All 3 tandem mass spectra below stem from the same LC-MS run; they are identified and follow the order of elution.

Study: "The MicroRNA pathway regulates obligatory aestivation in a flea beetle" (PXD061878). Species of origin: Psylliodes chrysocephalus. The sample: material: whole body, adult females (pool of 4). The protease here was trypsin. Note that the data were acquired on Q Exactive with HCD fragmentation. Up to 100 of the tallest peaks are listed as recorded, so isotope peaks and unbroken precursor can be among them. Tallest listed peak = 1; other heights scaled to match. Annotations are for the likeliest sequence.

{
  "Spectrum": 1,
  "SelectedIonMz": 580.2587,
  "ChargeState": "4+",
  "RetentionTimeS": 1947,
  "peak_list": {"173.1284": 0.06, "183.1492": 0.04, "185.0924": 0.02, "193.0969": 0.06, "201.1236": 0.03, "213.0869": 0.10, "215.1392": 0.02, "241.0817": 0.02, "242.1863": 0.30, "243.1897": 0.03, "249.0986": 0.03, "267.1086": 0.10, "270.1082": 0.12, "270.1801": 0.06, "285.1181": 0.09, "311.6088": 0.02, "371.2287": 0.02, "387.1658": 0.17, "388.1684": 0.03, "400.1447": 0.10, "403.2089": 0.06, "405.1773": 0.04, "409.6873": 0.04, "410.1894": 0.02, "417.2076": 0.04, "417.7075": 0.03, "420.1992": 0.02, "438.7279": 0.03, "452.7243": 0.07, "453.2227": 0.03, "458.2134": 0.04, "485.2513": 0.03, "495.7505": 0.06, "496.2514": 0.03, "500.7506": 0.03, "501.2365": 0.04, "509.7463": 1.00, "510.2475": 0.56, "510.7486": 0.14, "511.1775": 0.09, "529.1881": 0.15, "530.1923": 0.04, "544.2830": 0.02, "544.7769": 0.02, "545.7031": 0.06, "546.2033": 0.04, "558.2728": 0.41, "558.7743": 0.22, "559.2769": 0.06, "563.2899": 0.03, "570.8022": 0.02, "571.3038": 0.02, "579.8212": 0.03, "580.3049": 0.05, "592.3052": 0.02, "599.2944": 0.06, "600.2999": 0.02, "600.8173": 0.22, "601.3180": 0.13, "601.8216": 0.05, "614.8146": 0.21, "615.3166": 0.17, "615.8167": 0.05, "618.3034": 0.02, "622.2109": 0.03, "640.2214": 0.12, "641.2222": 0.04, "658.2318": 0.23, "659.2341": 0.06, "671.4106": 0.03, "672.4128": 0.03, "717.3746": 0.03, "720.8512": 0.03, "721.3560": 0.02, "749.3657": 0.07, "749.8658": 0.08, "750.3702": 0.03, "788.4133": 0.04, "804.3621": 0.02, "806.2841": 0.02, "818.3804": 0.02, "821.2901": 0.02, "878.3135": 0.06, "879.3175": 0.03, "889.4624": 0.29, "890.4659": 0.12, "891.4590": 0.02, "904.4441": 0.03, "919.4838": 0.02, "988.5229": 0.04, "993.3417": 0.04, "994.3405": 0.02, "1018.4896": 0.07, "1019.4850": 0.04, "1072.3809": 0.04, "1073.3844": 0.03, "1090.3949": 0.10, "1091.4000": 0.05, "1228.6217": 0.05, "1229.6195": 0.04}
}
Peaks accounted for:
- 173.1284: a2
- 185.0924: int. PD-CO
- 201.1236: b2
- 213.0869: int. PD
- 267.1086: y2-H2O
- 270.1082: int. PDG
- 285.1181: y2
- 400.1447: y3
- 417.2076: b7 2+
- 417.7075: b7 2+ iso1
- 420.1992: int. NPHA
- 452.7243: b8 2+
- 453.2227: b8 2+ iso1
- 485.2513: b4
- 501.2365: b9-NH3 2+
- 509.7463: b9 2+
- 510.2475: b9 2+ iso1
- 510.7486: b9 2+ iso2
- 511.1775: y4-H2O
- 529.1881: y4
- 530.1923: y4 iso1
- 545.7031: y9 2+
- 546.2033: y9 2+ iso1
- 558.2728: b10 2+
- 558.7743: b10 2+ iso1
- 559.2769: b10 2+ iso2
- 599.2944: b5
- 600.2999: b5 iso1
- 614.8146: b11 2+
- 615.3166: b11 2+ iso1
- 615.8167: b11 2+ iso2
- 640.2214: y5-H2O
- 641.2222: y5-H2O iso1
- 658.2318: y5
- 659.2341: y5 iso1
- 720.8512: b13 2+
- 721.3560: b13 2+ iso1
- 749.3657: b14 2+
- 749.8658: b14 2+ iso1
- 750.3702: b14 2+ iso2
- 821.2901: y6
- 878.3135: y7
- 879.3175: y7 iso1
- 904.4441: b8
- 993.3417: y8
- 994.3405: y8 iso1
- 1018.4896: b9
- 1019.4850: b9 iso1
- 1072.3809: y9-H2O
- 1073.3844: y9-H2O iso1
- 1090.3949: y9
- 1091.4000: y9 iso1
- 1228.6217: b11
- 1229.6195: b11 iso1
Best match: SLFHNPHANPLPDGYEEDEH
Assignment confidence: confident, 99%
Modified residues: none | Precursor mass error: +0.9 ppm | Explained intensity: 69% | Bonds covered: 15 of 19 | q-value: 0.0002 | Protein's organism: Psylliodes chrysocephalus

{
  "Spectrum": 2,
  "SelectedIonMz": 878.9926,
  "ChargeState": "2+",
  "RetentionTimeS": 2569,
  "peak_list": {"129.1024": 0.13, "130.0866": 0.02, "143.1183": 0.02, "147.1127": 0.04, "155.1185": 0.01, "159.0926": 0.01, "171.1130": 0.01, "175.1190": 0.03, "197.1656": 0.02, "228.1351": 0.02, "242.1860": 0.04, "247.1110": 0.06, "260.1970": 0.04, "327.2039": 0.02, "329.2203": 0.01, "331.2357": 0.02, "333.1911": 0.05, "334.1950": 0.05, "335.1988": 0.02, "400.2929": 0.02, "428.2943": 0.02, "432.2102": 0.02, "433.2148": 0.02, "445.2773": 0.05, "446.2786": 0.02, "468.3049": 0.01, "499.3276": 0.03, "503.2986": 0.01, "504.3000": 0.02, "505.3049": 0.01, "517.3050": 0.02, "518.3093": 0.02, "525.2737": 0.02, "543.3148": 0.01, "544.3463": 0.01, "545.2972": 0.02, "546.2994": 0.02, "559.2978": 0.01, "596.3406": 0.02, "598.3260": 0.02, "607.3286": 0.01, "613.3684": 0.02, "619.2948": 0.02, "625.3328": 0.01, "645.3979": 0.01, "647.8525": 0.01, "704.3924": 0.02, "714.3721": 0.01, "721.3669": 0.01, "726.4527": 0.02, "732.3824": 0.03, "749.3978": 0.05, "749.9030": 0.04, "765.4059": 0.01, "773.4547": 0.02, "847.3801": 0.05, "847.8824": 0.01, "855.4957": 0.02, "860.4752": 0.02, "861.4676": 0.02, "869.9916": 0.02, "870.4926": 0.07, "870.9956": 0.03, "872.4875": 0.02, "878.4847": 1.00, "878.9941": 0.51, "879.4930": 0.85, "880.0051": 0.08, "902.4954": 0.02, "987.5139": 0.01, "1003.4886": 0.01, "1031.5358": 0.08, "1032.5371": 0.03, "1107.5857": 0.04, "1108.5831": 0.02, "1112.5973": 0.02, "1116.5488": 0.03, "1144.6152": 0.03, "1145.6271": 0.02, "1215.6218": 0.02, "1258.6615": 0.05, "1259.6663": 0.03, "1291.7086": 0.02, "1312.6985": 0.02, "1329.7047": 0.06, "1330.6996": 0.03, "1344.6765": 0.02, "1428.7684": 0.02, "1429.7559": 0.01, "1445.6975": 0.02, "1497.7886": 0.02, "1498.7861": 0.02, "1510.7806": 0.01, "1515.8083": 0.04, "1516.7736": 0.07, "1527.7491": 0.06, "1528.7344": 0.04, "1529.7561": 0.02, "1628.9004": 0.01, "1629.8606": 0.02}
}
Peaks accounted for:
- 129.1024: y1-H2O
- 130.0866: y1-NH3
- 143.1183: int. VA-CO
- 147.1127: y1
- 171.1130: int. VA
- 228.1351: int. NI
- 242.1860: b2
- 260.1970: y2
- 329.2203: b3
- 331.2357: y3
- 400.2929: a4
- 428.2943: b4
- 445.2773: y4
- 446.2786: y4 iso1
- 499.3276: b5
- 544.3463: y5
- 596.3406: b6-NH3
- 598.3260: b11-H2O 2+
- 607.3286: b11 2+
- 613.3684: b6
- 645.3979: y6
- 647.8525: b12-H2O 2+
- 726.4527: b7
- 749.3978: b14 2+
- 749.9030: b14 2+ iso1
- 773.4547: y7
- 855.4957: b8
- 869.9916: parent-H2O 2+
- 870.4926: parent-NH3 2+
- 870.9956: parent-NH3 2+ iso1
- 878.9941: parent 2+
- 879.4930: parent 2+ iso1
- 902.4954: y8
- 1031.5358: y9
- 1032.5371: y9 iso1
- 1112.5973: b10
- 1144.6152: y10
- 1145.6271: y10 iso1
- 1258.6615: y11
- 1259.6663: y11 iso1
- 1312.6985: b12
- 1329.7047: y12
- 1330.6996: y12 iso1
- 1428.7684: y13
- 1497.7886: b14
- 1498.7861: y14-NH3
- 1515.8083: y14
- 1628.9004: y15
Best match: KLSVANIEEQTVNAIK
Assignment confidence: confident, 99%
Modified residues: none | Precursor mass error: -1.4 ppm | Explained intensity: 55% | Bonds covered: 15 of 15 | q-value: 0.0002 | Protein's organism: Psylliodes chrysocephalus

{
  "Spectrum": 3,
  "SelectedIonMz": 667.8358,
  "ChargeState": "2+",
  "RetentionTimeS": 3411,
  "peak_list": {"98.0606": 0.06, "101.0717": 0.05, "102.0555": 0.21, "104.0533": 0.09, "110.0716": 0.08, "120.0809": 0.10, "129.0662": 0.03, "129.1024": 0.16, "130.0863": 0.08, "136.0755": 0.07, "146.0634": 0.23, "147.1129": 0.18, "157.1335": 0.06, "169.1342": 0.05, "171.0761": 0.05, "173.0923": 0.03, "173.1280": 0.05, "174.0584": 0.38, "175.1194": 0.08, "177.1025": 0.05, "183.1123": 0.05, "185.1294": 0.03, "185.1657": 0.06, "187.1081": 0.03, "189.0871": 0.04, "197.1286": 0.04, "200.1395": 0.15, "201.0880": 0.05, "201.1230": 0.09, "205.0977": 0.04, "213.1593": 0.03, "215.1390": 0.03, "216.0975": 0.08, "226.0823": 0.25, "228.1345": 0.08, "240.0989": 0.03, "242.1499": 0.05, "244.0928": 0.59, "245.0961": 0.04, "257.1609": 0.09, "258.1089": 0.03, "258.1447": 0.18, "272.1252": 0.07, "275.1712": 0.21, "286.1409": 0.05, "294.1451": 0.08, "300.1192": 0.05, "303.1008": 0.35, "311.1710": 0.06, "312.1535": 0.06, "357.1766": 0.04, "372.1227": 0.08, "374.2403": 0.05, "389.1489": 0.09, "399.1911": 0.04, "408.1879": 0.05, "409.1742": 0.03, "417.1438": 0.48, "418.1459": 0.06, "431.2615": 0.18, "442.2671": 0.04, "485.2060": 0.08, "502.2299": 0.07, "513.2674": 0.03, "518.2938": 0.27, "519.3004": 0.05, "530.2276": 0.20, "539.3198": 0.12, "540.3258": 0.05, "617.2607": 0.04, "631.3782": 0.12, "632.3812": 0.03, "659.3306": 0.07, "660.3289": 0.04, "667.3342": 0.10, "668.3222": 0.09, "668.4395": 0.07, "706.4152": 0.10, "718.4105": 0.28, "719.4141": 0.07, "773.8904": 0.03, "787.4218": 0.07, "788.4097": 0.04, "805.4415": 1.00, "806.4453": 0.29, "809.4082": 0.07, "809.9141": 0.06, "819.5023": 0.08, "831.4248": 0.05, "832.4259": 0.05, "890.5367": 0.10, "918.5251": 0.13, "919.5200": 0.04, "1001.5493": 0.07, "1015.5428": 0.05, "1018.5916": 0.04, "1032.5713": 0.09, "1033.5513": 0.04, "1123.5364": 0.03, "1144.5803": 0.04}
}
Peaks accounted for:
- 101.0717: Q immonium
- 102.0555: E immonium
- 104.0533: M immonium
- 129.1024: y1-H2O
- 130.0863: y1-NH3
- 146.0634: a1
- 147.1129: y1
- 173.1280: int. IS-CO
- 174.0584: b1
- 183.1123: int. IS-H2O
- 200.1395: int. NI-CO
- 201.1230: int. IS
- 216.0975: int. EN-CO
- 226.0823: int. EN-H2O
- 228.1345: int. NI
- 244.0928: int. EN
- 245.0961: int. EN iso1
- 257.1609: y2-H2O
- 258.1447: y2-NH3
- 275.1712: y2
- 303.1008: b2
- 357.1766: int. ENI
- 374.2403: y3
- 389.1489: a3
- 417.1438: b3
- 418.1459: b3 iso1
- 431.2615: y4
- 502.2299: a4
- 518.2938: y5
- 519.3004: y5 iso1
- 530.2276: b4
- 617.2607: b5
- 631.3782: y6
- 632.3812: y6 iso1
- 718.4105: y7
- 719.4141: y7 iso1
- 788.4097: y8-NH3
- 805.4415: y8
- 806.4453: y8 iso1
- 918.5251: y9
- 1015.5428: y10-NH3
- 1032.5713: y10
- 1144.5803: y11-NH3
Best match: (ac)-MENISSLSGVQK
Assignment confidence: confident, 99%
Modified residues: acetylation on the N-terminus | Precursor mass error: +1.7 ppm | Explained intensity: 69% | Bonds covered: 11 of 11 | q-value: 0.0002 | Protein's organism: Psylliodes chrysocephalus